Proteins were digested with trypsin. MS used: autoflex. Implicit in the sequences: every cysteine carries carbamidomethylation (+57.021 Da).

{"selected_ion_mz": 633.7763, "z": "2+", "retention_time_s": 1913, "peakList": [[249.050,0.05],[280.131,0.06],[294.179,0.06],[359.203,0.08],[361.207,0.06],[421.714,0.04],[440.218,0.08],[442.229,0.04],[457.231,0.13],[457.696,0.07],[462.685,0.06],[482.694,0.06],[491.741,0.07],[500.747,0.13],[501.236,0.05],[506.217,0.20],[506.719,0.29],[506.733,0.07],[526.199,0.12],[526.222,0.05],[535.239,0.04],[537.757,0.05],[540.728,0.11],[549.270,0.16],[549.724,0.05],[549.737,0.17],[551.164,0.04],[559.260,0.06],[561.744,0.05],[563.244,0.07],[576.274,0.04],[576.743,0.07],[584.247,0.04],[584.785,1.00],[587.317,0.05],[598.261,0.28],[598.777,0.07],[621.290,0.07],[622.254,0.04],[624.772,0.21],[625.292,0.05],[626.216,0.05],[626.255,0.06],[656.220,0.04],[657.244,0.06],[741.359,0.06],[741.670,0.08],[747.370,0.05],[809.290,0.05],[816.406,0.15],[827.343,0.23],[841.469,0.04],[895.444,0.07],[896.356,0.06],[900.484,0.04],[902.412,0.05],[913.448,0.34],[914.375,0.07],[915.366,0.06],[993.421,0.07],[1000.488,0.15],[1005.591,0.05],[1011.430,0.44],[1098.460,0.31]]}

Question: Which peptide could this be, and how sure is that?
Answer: APSPSGLMS(+79.97)PSR 95%

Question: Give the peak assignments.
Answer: 584.785 precursor-H3PO4++ | 1011.430 y(9) | 913.448 y(9)-H3PO4 | 1098.460 y(10) | 598.261 y(11)++ | 827.343 y(7) | 624.772 precursor-H2O++ | 506.217 y(9)++ | 549.737 y(10)++ | 549.270 y(11)-H3PO4++ | 1000.488 y(10)-H3PO4 | 816.406 y(8)-H3PO4 | 457.231 y(9)-H3PO4++ | 500.747 y(10)-H3PO4++ | 526.199 y(4) | 540.728 y(10)-H2O++ | 359.203 y(3) | 440.218 b(5) | 457.696 y(8)++ | 914.375 y(8) | 993.421 y(9)-H2O | 559.260 y(5)-H3PO4 | 657.244 y(5) | 741.359 b(8) | 896.356 y(8)-H2O

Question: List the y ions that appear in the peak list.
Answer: y3, y4, y5, y7, y8, y9, y10 and y11.

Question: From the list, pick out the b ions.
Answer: b5 and b8.

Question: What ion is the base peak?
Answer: m/z 584.785: precursor-H3PO4++, the whole peptide after loss of phosphoric acid.

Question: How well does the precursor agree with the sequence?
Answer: With a calculated m/z of 633.7810, the error comes to -7.5 ppm.